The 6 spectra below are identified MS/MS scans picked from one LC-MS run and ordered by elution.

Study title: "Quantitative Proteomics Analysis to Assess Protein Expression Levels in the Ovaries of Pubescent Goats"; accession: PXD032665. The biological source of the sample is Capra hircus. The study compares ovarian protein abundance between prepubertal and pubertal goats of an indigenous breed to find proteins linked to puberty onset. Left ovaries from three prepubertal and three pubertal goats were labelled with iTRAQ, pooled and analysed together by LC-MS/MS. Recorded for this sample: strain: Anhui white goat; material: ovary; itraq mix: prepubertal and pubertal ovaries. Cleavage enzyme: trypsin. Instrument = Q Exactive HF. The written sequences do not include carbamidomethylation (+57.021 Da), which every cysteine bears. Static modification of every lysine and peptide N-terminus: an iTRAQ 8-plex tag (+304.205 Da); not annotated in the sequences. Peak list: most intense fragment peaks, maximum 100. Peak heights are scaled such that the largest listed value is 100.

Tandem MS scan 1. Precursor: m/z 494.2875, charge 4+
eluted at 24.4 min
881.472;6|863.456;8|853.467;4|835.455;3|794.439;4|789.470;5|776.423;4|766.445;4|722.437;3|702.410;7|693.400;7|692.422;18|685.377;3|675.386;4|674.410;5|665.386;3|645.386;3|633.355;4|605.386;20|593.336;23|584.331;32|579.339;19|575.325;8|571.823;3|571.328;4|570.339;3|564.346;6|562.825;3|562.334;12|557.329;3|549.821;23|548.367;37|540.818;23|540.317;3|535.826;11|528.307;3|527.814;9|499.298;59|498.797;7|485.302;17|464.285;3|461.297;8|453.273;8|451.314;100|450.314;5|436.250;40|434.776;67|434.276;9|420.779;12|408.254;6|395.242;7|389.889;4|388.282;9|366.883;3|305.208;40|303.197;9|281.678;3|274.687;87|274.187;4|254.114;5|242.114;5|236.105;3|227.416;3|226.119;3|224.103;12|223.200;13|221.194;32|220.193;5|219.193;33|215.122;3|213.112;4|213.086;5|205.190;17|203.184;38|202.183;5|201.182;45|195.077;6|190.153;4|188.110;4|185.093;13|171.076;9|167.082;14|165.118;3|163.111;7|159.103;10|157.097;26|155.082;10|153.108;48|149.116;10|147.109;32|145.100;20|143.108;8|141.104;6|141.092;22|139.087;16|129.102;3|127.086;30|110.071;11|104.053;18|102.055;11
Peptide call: MKETSPSGPK, high
Marked peaks: y1 (451.314), y2++ (274.687), b2++ (434.776), b3++ (499.298), cleaved tag (305.208), b1 (436.250), y2 (548.367), b5-H2O++ (584.331), int GP-CO (127.086), int SP-CO (157.097), b4++ (549.821), b4-H2O++ (540.818), b5++ (593.336), y3 (605.386), imm. M (104.053), y4 (692.422), int SP-H2O (167.082), int SP (185.093), imm. E (102.055), int GP (155.082), y3++ (303.197), y5++ (395.242), a1 (408.254), y4-H2O (674.410), y5 (789.470), y4-NH3 (675.386), b6-NH3++ (633.355), b7++ (685.377)

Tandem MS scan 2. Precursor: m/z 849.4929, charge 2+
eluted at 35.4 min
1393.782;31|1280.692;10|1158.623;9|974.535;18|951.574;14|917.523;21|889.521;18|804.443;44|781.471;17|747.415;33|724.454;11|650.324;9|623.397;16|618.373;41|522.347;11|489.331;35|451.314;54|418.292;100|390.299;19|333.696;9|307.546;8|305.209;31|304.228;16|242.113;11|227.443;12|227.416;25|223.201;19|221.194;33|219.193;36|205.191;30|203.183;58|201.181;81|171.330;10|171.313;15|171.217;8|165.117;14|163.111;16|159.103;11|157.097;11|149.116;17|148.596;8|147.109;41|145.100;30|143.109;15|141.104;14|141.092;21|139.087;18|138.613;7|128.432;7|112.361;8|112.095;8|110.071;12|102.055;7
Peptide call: LAEEGLGTTAK, high
Marked peaks: b1 (418.292), y1 (451.314), b5 (804.443), b3 (618.373), b2 (489.331), b4 (747.415), cleaved tag (305.209), b6 (917.523), a1 (390.299), b7 (974.535), a6 (889.521), y5 (781.471), y3 (623.397), y7 (951.574), y2 (522.347), y4 (724.454), y10 (1280.692), b9-H2O (1158.623), imm. E (102.055)

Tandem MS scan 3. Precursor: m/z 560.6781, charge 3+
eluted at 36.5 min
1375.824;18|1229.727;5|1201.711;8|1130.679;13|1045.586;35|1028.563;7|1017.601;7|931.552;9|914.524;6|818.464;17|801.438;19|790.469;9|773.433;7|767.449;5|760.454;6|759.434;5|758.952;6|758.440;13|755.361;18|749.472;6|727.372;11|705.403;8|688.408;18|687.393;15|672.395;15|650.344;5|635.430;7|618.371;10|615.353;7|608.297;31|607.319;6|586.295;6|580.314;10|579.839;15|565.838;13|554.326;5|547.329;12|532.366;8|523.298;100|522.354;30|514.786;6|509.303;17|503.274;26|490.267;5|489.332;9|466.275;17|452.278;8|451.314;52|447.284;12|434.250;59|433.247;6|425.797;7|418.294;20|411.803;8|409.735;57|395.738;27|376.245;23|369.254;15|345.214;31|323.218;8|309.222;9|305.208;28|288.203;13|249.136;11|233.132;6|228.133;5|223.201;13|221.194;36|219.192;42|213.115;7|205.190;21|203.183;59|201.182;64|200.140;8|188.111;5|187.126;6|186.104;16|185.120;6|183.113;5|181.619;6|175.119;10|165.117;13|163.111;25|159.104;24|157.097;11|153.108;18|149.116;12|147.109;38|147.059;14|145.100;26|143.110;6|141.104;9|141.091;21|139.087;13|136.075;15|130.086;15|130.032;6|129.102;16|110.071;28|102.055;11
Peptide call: LRDEINLAK, high
Marked peaks: b6++ (523.298), b4++ (409.735), y1 (451.314), b6 (1045.586), b3++ (345.214), y2 (522.354), b1 (418.294), b4-NH3 (801.438), b4 (818.464), b5++ (466.275), b7++ (579.839), b3-NH3 (672.395), imm. E (102.055), b5 (931.552), a4 (790.469), a8 (1201.711), b6-NH3 (1028.563), y3 (635.430), b8++ (615.353), a6 (1017.601), b5-NH3 (914.524), y4 (749.472), b6-NH3++ (514.786), b8 (1229.727)

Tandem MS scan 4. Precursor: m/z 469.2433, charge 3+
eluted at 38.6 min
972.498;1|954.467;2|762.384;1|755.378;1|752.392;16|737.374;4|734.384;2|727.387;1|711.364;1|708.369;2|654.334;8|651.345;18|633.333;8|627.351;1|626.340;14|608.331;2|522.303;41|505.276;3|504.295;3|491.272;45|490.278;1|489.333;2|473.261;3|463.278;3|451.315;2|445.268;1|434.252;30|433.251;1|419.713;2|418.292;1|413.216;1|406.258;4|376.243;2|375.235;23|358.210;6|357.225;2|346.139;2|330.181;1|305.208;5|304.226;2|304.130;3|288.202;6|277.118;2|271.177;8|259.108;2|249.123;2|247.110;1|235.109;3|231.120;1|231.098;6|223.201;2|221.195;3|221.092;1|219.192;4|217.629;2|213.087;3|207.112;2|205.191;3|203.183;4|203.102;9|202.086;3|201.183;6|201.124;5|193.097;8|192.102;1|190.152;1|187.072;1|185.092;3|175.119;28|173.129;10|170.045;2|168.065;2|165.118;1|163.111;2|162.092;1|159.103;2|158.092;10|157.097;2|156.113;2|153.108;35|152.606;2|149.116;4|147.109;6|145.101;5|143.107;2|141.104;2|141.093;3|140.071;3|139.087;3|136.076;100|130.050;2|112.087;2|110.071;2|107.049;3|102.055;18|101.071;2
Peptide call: EGYTEFSLR, high
Marked peaks: imm. Y (136.076), b2 (491.272), y4 (522.303), b1 (434.252), y1 (175.119), y3 (375.235), y5 (651.345), imm. E (102.055), y6 (752.392), a3 (626.340), y1-NH3 (158.092), int SL-CO (173.129), int TE-CO (203.102), int GY-CO (193.097), b3 (654.334), y2-NH3 (271.177), y5-H2O (633.333), y2 (288.202), int TE (231.098), y3-NH3 (358.210), int SL (201.124), b4-H2O (737.374), a1 (406.258), y4-NH3 (505.276), int FS (235.109), b2-H2O (473.261), a2 (463.278), int TE-H2O (213.087), y4-H2O (504.295), int EF-CO (249.123), y3-H2O (357.225), y6-H2O (734.384), int EF-H2O (259.108), imm. R-NH3 (112.087), int FS-CO (207.112), y8-H2O (954.467), int EF (277.118), b4 (755.378), int GY (221.092), a4 (727.387)

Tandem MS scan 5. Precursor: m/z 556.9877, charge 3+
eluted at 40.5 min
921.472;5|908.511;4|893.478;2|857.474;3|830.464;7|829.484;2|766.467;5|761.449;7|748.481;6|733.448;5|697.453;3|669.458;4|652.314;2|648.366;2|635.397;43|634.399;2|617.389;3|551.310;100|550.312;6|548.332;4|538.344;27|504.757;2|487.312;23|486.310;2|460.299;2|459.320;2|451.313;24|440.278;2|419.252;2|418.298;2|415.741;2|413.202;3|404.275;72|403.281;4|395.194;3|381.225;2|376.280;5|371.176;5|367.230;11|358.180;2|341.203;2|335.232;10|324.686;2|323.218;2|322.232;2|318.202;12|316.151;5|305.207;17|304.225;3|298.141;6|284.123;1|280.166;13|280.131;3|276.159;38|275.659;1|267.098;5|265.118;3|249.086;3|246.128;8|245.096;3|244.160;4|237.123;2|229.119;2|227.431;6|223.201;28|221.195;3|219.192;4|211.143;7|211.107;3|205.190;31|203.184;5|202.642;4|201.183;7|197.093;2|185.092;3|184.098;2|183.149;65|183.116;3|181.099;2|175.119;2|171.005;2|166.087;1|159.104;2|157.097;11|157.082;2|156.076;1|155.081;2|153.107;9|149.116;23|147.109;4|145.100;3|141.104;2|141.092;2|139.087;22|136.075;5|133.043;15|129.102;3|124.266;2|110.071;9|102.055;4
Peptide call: VM(ox)PICLPSK, high
Marked peaks: b2 (551.310), b1 (404.275), y3 (635.397), y2 (538.344), y1 (451.313), b2-CH4SO (487.312), cleaved tag (305.207), imm. C(cam) (133.043), y3++ (318.202), b4 (761.449), y4 (748.481), a1 (376.280), a4 (733.448), b5 (921.472), y5 (908.511), b5-CH4SO (857.474), b4-CH4SO (697.453), y3-H2O (617.389), a5 (893.478), b3 (648.366), y6+++ (341.203)

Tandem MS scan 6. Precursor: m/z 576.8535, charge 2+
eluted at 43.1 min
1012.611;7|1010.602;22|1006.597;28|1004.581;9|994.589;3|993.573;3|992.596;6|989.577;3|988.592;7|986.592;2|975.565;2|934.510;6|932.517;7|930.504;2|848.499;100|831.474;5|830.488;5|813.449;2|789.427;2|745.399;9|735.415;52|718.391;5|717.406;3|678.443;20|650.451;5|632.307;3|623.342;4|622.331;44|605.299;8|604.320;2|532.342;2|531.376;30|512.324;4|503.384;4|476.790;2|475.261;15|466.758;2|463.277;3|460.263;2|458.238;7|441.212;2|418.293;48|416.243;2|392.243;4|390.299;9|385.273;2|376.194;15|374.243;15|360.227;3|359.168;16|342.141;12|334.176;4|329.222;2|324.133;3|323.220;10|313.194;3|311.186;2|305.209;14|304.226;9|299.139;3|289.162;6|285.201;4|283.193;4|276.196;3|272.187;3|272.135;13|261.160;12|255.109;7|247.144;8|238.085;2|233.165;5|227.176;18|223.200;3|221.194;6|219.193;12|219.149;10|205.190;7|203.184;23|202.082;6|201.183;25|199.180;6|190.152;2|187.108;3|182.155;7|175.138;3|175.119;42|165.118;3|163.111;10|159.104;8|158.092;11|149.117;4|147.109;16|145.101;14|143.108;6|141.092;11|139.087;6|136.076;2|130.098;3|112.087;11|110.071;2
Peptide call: LIFVSNR, high
Marked peaks: y6 (735.415), b1 (418.293), y5 (622.331), y1 (175.119), b2 (531.376), b3 (678.443), y3-NH3 (359.168), y3 (376.194), y4 (475.261), y2-NH3 (272.135), y1-NH3 (158.092), imm. R-NH3 (112.087), a1 (390.299), y5-NH3 (605.299), y4-NH3 (458.238), y2 (289.162), a3 (650.451), y6-NH3 (718.391), a2 (503.384), int FVS (334.176), y6-H2O (717.406), int IFV (360.227), y5-H2O (604.320)